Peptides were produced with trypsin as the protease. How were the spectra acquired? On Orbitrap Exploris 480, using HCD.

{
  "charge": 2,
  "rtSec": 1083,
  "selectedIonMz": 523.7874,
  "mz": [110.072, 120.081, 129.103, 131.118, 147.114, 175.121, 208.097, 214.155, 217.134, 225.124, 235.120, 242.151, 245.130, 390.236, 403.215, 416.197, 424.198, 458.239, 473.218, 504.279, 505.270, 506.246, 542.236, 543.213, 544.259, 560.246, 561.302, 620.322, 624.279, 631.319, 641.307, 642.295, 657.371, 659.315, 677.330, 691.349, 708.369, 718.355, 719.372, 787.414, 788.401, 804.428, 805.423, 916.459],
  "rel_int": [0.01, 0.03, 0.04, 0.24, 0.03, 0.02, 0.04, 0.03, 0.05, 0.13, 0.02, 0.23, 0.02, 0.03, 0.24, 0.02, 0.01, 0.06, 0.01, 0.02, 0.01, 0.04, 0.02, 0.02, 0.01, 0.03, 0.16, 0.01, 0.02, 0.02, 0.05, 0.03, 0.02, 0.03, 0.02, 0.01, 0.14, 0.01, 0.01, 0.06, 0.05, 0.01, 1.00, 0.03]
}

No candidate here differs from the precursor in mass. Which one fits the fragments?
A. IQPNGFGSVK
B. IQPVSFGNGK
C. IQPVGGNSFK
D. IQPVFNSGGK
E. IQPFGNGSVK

E
The b and y ion matches total 6 for A, 5 for B, 5 for C, 5 for D and 8 for E.

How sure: near certain, 99%
Interpreted peaks: 120.081 (imm(F)); 129.103 (y1-H2O); 147.114 (y1); 214.155 (a2); 217.134 (PF-CO internal); 225.124 (b2-NH3); 242.151 (b2); 245.130 (PF internal); 390.236 (y4); 403.215 (y8^2); 416.197 (PFGN internal); 458.239 (y9-H2O^2); 473.218 (PFGNG internal); 504.279 (y5); 560.246 (PFGNGS internal); 561.302 (y6); 691.349 (y7-NH3); 708.369 (y7); 787.414 (y8-H2O); 788.401 (y8-NH3); 805.423 (y8); 916.459 (y9-NH3)